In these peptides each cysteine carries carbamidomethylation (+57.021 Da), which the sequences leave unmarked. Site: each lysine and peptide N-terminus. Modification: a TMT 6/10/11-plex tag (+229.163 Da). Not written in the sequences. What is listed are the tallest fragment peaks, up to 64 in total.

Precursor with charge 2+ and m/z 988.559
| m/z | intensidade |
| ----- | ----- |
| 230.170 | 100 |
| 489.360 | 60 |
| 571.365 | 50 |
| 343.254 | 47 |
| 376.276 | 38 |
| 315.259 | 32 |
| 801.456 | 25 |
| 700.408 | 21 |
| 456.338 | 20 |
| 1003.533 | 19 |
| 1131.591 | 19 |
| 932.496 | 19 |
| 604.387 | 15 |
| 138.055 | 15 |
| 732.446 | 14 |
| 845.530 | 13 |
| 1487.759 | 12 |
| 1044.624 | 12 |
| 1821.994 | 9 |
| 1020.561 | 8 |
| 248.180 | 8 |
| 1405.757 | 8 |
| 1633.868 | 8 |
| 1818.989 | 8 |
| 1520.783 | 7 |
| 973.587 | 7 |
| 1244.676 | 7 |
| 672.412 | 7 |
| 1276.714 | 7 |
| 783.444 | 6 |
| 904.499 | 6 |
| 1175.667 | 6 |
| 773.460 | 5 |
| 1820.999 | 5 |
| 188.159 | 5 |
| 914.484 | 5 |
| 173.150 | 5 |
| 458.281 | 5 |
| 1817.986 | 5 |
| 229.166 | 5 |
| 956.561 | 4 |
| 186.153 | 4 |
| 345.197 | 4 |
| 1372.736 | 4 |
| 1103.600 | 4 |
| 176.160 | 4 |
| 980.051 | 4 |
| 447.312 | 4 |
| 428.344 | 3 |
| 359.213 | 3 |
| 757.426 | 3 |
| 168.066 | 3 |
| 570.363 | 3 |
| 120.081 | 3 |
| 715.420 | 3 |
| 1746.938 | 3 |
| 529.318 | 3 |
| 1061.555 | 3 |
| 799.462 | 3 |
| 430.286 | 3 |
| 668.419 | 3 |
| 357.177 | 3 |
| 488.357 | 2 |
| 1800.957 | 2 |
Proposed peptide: IIDETMAQLQDLK
Est. probability: 99%
Mods: only the fixed ones | Elemental formula: C81[13C]8H152N18[15N]2O27S | Calculated mass: 1975.1066 Da | Bonds covered: 12 of 12 | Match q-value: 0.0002 | Neutral mass: 1975.103 Da
Labelled peaks: 376.276 is y1, 489.360 is y2, 604.387 is y3, 732.446 is y4, 845.530 is y5, 973.587 is y6, 1044.624 is y7, 1175.667 is y8, 1276.714 is y9, 1405.757 is y10, 1520.783 is y11, 1633.868 is y12, 343.254 is b1, 456.338 is b2, 571.365 is b3, 700.408 is b4, 801.456 is b5, 932.496 is b6, 1003.533 is b7, 1131.591 is b8, 1244.676 is b9, 1372.736 is b10, 1487.759 is b11, 715.420 is y4-NH3, 956.561 is y6-NH3, 783.444 is b5-H2O, 914.484 is b6-H2O, 315.259 is a1, 428.344 is a2, 672.412 is a4, 773.460 is a5, 904.499 is a6, 1103.600 is a8, 980.051 is parent-NH3++, 357.177 is LQD internal, 230.170 is intact tag

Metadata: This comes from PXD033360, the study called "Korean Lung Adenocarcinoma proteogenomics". Organism of origin: Homo sapiens. Sample details: material: lung tissue; clinical group: never-smoker lung adenocarcinoma without EGFR or ALK alteration; extract: tryptic peptides, high-pH reversed-phase fraction, global proteome; fraction: 21. Protein digestion was performed with trypsin. The spectra come from Q Exactive, and fragmentation was by HCD.